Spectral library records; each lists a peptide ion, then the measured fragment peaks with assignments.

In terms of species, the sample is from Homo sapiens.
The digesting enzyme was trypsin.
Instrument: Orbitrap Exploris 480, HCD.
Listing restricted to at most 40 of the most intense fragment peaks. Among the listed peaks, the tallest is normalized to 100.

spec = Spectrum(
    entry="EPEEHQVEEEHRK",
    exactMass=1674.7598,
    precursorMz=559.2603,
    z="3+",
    mz=[129.103, 147.113, 175.119, 181.098, 209.093, 220.641, 228.585, 276.156, 303.214, 338.136, 405.198, 425.259, 440.273, 509.782, 516.249, 522.604, 527.767, 537.958, 547.255, 549.785, 550.276, 550.769, 551.281, 551.773, 553.257, 569.315, 596.300, 604.237, 651.812, 660.820, 698.361, 716.838, 725.340, 732.298, 760.342, 778.394, 827.402, 831.367, 877.490, 1089.449],
    intensity=[34, 10, 27, 24, 44, 15, 24, 11, 11, 10, 14, 10, 22, 12, 13, 9, 11, 11, 24, 10, 17, 10, 30, 46, 100, 19, 21, 9, 12, 13, 28, 11, 13, 29, 11, 9, 29, 26, 56, 15],
    ann=["y1-H2O", "y1", "", "", "b2-H2O", "y3++", "", "y4-H2O++", "y2", "b3-H2O", "y6-H2O++", "", "y3", "", "y12+++", "", "y8++", "", "", "", "", "", "", "", "precursor-H2O+++", "y4", "y9++", "b5-H2O", "y10-H2O++", "y10++", "y5", "", "y11++", "b6-H2O", "", "", "y6", "b7-H2O", "", "b9-H2O"]
)
Posterior probability: 0.99

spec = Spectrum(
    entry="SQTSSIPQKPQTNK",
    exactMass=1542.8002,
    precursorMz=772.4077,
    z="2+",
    mz=[129.102, 147.113, 175.119, 181.061, 216.099, 226.119, 228.579, 228.595, 258.109, 260.107, 303.130, 317.146, 354.215, 386.168, 438.162, 455.188, 470.765, 473.199, 551.245, 564.248, 568.271, 586.284, 587.315, 680.374, 715.411, 744.336, 763.400, 764.330, 922.513, 923.499, 940.523, 951.498, 1052.551, 1053.600, 1127.496, 1140.635, 1155.454, 1180.609, 1227.668, 1328.725],
    intensity=[6, 7, 5, 6, 29, 8, 12, 5, 5, 4, 4, 10, 15, 7, 4, 9, 5, 10, 4, 7, 8, 5, 43, 4, 7, 31, 5, 8, 6, 7, 100, 7, 8, 11, 11, 10, 5, 8, 9, 16],
    ann=["y1-H2O", "y1", "", "", "b2", "int. PQ", "", "", "", "", "", "b3", "int. PQK", "b4-H2O", "", "", "y8++", "b5-H2O", "", "", "", "b6-H2O", "y5", "int. PQKPQT", "y6", "", "precursor-H2O++", "", "y8-H2O", "y8-NH3", "y8", "", "", "y9", "", "y10", "", "", "y11", "y12"]
)
Posterior probability: 0.99